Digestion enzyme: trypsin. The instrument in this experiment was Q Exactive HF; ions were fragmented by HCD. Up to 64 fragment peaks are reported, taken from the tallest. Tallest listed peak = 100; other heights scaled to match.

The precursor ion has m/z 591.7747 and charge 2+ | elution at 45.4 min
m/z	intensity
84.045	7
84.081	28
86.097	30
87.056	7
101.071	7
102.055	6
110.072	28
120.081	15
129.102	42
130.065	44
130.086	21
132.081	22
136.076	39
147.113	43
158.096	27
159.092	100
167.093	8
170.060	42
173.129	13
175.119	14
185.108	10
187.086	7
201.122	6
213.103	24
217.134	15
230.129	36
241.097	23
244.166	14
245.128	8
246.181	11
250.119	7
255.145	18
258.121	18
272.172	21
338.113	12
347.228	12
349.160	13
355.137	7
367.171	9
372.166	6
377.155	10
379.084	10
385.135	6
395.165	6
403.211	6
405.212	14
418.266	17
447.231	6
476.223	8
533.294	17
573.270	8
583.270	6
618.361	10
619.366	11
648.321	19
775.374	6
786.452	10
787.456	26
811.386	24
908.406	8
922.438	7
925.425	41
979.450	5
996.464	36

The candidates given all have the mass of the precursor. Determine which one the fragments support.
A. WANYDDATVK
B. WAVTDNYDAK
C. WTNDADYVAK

A, that is, WANYDDATVK. Matched b and y ions per candidate: 11 for A, 5 for B and 2 for C.

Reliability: almost certain, 99%
Marked peaks:
- 84.08: imm K-NH3
- 87.06: imm N
- 129.10: y1-H2O
- 130.09: y1-NH3
- 136.08: imm Y
- 147.11: y1
- 159.09: imm W
- 173.13: TV-CO internal
- 201.12: TV internal
- 230.13: a2
- 246.18: y2
- 258.12: b2
- 347.23: y3
- 355.14: b3-NH3
- 372.17: b3
- 418.27: y4
- 533.29: y5
- 648.32: y6
- 811.39: y7
- 908.41: y8-NH3
- 925.43: y8
- 996.46: y9